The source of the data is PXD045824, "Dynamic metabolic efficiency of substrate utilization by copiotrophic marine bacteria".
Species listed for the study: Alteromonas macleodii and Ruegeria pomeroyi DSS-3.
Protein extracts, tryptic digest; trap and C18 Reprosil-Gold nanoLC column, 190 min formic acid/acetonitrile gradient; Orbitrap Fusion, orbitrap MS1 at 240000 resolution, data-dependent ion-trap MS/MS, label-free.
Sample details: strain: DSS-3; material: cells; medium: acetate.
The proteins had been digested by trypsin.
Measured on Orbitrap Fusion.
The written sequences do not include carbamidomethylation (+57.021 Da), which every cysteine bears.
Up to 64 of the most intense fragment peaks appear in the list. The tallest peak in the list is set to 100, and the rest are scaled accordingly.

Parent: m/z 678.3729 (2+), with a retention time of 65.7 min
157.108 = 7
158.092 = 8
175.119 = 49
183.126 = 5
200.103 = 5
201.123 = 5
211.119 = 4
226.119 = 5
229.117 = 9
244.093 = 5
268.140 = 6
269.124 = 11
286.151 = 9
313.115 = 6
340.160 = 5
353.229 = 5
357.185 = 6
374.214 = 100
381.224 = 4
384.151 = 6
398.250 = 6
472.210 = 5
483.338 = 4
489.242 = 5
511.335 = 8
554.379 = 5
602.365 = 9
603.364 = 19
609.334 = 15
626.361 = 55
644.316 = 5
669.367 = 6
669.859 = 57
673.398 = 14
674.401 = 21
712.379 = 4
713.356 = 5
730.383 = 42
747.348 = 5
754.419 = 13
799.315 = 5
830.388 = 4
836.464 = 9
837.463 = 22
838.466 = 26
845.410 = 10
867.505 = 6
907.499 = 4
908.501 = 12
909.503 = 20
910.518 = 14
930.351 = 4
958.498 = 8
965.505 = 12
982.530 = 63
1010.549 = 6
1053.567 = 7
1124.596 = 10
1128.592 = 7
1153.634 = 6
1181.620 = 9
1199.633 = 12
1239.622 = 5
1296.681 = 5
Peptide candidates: {"RAGIIDQIDAQR": 0.99}
Mods: none | Molecular formula: C56H98N20O19 | Monoisotopic mass: 1354.7317 Da | Intensity explained: 69% | Backbone bonds with an ion: 10 of 11 | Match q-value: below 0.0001 | Protein: DNA-directed RNA polymerase subunit beta (rpoB, Q5LMQ5)
Labelled peaks: 157.108 y1-H2O+; 158.092 y1-NH3+; 175.119 y1+; 200.103 int AQ; 201.123 int ID-CO; 211.119 b2-NH3+; 229.117 int ID; 244.093 int DQ; 268.140 b3-NH3+; 286.151 y2-NH3+; 357.185 y3-NH3+; 374.214 y3+; 381.224 b4-NH3+; 398.250 b4+; 472.210 y4-NH3+; 483.338 a5+; 489.242 y4+; 511.335 b5+; 609.334 b6-NH3+; 626.361 b6+; 669.367 precursor-H2O++; 669.859 precursor-NH3++; 712.379 y6-H2O+; 713.356 y6-NH3+; 730.383 y6+; 754.419 b7+; 845.410 y7+; 867.505 b8+; 958.498 y8+; 965.505 b9-NH3+; 982.530 b9+; 1053.567 b10+; 1128.592 y10+; 1153.634 a11+; 1181.620 b11+; 1199.633 y11+